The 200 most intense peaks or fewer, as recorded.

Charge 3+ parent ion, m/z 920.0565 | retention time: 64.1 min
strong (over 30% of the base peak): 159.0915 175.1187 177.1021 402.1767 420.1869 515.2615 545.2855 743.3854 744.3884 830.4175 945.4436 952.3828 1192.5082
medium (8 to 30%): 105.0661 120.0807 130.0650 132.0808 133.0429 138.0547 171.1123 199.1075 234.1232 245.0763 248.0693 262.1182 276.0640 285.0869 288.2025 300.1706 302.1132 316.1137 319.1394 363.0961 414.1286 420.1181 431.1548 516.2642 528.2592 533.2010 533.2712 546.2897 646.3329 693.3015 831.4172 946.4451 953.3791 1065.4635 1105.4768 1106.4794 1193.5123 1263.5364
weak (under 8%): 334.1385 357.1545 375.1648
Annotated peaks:
120.0807: F immonium
133.0429: C(cam) immonium
159.0915: W immonium
171.1123: int(PT-CO)
175.1187: y1+
177.1021: a1+
199.1075: int(PT)
234.1232: a2+
245.0763: int(DE)
248.0693: int(C(+57.02)S)
262.1182: b2+
276.0640: int(C(+57.02)D)
288.2025: y2+
300.1706: int(IW)
302.1132: int(WD)
316.1137: int(DEA)
319.1394: b3+
363.0961: int(SC(+57.02)D)
402.1767: b4-H2O+
420.1181: int(C(+57.02)SGD)
420.1869: b4+
431.1548: int(WDE)
515.2615: b5-H2O+
516.2642: b5-H2O+ isotope
528.2592: y4-NH3+
533.2712: b5+
545.2855: y4+
546.2897: y4+ isotope
646.3329: y5+
693.3015: b6+
743.3854: y6+
744.3884: y6+ isotope
830.4175: y7+
831.4172: y7+ isotope
945.4436: y8+
946.4451: y8+ isotope
952.3828: b9+
953.3791: b9+ isotope
1065.4635: b10+
1105.4768: y9+
1106.4794: y9+ isotope
1192.5082: y10+
1193.5123: y10+ isotope
1263.5364: y11+
Sequences that fit:
1. (+57.02)-FGGTIC(+57.02)SGDIWDEASC(+57.02)DSPTPC(+57.02)LR (0.75)
2. other (0.25)

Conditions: Sample from Mus musculus. Recorded for this sample: strain: CD1; material: plasma; extract: heparin-bound fraction; health: normal pancreas. The protease used was trypsin. Instrument used: Q Exactive.